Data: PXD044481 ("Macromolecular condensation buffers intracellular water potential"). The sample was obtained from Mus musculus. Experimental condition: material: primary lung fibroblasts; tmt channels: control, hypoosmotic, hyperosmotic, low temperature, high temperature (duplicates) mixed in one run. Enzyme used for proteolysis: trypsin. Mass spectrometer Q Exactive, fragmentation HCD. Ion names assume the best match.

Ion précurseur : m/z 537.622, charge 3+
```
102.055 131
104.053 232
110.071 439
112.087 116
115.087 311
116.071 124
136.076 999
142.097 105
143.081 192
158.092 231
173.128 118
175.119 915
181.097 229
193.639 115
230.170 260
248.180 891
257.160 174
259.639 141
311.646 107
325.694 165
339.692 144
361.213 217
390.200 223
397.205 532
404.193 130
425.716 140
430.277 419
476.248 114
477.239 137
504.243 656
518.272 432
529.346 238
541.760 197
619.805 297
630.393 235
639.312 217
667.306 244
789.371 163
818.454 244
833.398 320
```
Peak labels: {"175.12": "y(1) +R", "430.28": "y(4) +GVV", "529.35": "y(5) +V", "630.39": "y(6) +T", "818.45": "y(8) +GM", "193.64": "b(1)^2 +(+229.16)-R", "339.69": "b(3)^2 +YE", "397.21": "b(4)^2 +D", "425.72": "b(5)^2 +G", "541.76": "b(7)^2 +MT", "619.81": "b(9)^2 +VG", "158.09": "y(1)-NH3", "257.16": "y(2)-NH3", "833.40": "b(5)-NH3", "102.06": "E immonium", "104.05": "M immonium", "112.09": "R-NH3 immonium", "136.08": "Y immonium", "230.17": "tag ion"}
Top hit: (+229.16)-RYEDGMTVGVVR [99%]
Chemical formula: C66[13C]4H116N19[15N]O21S
Calculated monoisotopic mass: 1609.8449 Da
Share of listed intensity explained: 53%
Backbone bonds with an ion: 9 of 11
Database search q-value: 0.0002
From protein: Fibulin-1 (Fbln1, Q08879)
Position in protein: 652-663
Organism: Mus musculus
Precursor neutral mass: 1609.844 Da
Order not shown by the fragments: Y2-E3